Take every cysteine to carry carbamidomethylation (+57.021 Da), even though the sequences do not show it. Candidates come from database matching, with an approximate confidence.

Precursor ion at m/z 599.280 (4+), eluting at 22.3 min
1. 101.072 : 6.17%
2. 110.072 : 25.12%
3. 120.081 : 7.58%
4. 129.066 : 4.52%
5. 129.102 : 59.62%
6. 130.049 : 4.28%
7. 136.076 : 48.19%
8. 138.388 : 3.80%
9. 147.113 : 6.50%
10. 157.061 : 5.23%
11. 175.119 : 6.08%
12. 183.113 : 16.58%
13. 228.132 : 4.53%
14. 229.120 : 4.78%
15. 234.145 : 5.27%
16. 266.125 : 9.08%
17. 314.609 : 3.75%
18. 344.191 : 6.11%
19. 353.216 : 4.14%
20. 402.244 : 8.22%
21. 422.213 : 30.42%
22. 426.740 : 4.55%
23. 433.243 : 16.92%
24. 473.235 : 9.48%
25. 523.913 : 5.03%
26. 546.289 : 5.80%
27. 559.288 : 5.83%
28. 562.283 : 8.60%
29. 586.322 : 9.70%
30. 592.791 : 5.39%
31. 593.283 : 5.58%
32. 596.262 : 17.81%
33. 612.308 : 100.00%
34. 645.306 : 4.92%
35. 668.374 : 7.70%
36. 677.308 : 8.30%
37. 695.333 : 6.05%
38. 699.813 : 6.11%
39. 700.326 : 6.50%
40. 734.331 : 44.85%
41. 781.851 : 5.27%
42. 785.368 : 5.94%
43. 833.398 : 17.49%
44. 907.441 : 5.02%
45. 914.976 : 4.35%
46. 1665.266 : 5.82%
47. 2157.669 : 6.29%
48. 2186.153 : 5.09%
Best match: (+43.01)-HQGVMVGMGQKDSYVGDEAQSK 90%
Molecular formula: C98H156N30O36S2; Intensity explained: 47%; Cleavages seen: 10 of 21; Neutral mass: 2393.091 Da
Fragment assignments: y1-H2O = 129.102 | immonium Y = 136.076 | y7 = 734.331 | immonium H = 110.072 | b5 = 596.262 | y8 = 833.398 | y4 = 433.243 | y5 = 562.283 | y6 = 677.308 | y1 = 147.113 | immonium Q = 101.072 | b13++ = 699.813 | y3-H2O = 344.191 | b6 = 695.333 | y2 = 234.145

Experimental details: Taxonomy: Homo sapiens. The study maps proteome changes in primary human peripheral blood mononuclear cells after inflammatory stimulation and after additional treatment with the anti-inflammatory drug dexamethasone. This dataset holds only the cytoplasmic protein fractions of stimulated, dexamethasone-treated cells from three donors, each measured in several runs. The sample: material: peripheral blood mononuclear cells; treatment: inflammatory stimulation plus dexamethasone; extract: cytoplasmic proteins. The proteins had been digested by trypsin. The fragmentation method was HCD.